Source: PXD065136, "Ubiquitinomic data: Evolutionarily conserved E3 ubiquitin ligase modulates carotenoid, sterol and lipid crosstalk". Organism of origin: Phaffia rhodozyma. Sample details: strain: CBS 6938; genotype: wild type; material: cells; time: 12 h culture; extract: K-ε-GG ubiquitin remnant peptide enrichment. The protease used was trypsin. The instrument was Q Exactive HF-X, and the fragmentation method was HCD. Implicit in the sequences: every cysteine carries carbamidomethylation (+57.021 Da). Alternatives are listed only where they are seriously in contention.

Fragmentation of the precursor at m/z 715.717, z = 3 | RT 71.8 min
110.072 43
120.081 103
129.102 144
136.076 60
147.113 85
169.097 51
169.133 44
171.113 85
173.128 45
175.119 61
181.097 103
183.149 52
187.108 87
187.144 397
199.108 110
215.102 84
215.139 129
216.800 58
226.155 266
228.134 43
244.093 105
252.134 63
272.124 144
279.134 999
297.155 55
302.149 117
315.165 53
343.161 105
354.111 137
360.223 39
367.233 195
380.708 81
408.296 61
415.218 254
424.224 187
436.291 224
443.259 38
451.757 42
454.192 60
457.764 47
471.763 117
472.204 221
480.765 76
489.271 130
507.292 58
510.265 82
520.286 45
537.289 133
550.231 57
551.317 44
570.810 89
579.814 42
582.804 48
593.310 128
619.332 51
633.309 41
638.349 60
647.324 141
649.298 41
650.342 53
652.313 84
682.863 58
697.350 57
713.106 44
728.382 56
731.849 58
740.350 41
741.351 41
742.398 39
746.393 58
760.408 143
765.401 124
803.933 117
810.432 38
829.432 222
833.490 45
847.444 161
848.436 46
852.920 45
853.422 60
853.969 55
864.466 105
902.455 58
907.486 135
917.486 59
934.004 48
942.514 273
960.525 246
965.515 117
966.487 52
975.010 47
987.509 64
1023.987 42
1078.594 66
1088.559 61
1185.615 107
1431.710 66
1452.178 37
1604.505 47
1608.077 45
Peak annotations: y2 279.134 | a2 187.144 | b9-H2O 942.514 | int. PK 226.155 | b8-H2O++ 415.218 | b9 960.525 | int. PKPL 436.291 | int. PTASD 472.204 | b8++ 424.224 | b8 847.444 | b7 760.408 | b6 647.324 | y4 489.271 | b2 215.139 | y11++ 593.310 | b9-H2O++ 471.763 | int. PT 199.108 | y11 1185.615 | int. PT-H2O 181.097 | b11-H2O++ 570.810 | int. PT-CO 171.113 | b5 510.265 | b7++ 380.708 | b9++ 480.765 | b14 1431.710 | y9 987.509 | y10 1088.559 | Imm-Y 136.076 | a6 619.332 | b18++ 934.004 | b10-H2O++ 520.286 | Imm-H 110.072 | b11++ 579.814 | b7-H2O 742.398
Peptide matches:
- TISHAHLSLPTASDPKPLPY: 0.99
Molecular formula: C98H153N25O29
Monoisotopic mass: 2144.1266 Da
Cleavages seen: 11 of 19
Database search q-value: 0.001
Species: Phaffia rhodozyma
Observed mass: 2144.129 Da
Peptide ends: one end was not made by the enzyme
Stretches of unproven order: T1-I2, S3-A5, A12-D14, P15-K16, P17-L18, P19-Y20